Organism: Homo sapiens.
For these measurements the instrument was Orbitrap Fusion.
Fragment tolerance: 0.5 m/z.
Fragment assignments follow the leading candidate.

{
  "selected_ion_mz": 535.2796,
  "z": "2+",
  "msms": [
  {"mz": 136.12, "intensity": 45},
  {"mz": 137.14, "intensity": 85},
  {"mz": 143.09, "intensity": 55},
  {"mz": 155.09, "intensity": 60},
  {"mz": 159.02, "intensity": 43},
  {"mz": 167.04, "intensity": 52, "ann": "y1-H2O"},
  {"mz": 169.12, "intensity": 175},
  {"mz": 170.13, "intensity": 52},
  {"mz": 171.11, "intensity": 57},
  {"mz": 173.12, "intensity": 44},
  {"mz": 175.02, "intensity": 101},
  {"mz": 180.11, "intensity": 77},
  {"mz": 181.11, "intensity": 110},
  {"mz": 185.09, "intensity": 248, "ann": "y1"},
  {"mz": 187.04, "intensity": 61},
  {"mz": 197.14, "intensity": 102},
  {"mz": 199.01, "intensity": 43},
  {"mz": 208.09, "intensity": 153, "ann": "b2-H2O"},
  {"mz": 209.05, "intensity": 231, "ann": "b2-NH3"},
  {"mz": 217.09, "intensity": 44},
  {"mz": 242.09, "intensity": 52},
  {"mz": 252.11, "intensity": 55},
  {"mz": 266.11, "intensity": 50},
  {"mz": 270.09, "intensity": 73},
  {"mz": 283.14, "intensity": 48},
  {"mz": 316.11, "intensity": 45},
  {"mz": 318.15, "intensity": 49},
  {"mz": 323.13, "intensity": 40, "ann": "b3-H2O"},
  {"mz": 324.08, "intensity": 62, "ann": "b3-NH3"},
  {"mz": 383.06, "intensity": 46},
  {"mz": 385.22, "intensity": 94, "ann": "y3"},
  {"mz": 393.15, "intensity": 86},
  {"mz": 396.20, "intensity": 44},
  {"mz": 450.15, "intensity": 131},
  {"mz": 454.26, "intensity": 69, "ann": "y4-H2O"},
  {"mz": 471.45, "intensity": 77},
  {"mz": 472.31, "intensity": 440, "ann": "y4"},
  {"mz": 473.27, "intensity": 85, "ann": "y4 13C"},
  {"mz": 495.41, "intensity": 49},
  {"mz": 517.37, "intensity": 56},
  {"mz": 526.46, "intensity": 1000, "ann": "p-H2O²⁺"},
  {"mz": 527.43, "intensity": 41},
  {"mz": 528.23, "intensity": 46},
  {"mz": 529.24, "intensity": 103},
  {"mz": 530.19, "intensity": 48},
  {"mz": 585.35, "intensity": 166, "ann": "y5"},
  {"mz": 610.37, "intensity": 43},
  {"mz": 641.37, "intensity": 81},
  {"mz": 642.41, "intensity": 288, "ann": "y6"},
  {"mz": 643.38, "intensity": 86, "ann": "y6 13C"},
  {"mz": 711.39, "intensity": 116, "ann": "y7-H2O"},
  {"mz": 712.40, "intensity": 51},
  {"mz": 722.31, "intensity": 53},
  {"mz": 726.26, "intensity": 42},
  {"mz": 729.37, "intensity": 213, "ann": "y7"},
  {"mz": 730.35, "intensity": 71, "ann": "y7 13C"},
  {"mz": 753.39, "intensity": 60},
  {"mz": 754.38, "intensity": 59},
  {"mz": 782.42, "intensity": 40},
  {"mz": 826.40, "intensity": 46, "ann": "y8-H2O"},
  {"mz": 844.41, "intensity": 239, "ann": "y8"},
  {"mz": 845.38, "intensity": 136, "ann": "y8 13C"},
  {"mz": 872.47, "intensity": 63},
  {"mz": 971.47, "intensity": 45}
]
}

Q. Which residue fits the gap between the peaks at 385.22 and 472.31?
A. Between the peaks lies a gap of 87.09, matching serine (S), for which the residue mass is 87.03.

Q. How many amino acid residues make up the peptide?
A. Residue count: 10.

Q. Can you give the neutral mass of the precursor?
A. The neutral mass is 1068.545 Da, from (m/z − 1.00728) × 2.

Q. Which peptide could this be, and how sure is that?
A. QPDSGISSIR[Label:13C(6)15N(4)] - 99%

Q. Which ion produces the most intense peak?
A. m/z 526.46 is assigned as p-H2O²⁺, that is, the whole peptide after loss of water.

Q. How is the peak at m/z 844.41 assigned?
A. The peak at m/z 844.41 comes from y8, that is, the last 8 residues (DSGISSIR), charge 1+.

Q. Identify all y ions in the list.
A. y1, y3, y4, y5, y6, y7 and y8.

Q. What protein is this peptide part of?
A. Dolichyl-diphosphooligosaccharide--protein glycosyltransferase subunit 1 (RPN1, P04843), residues 269 to 278.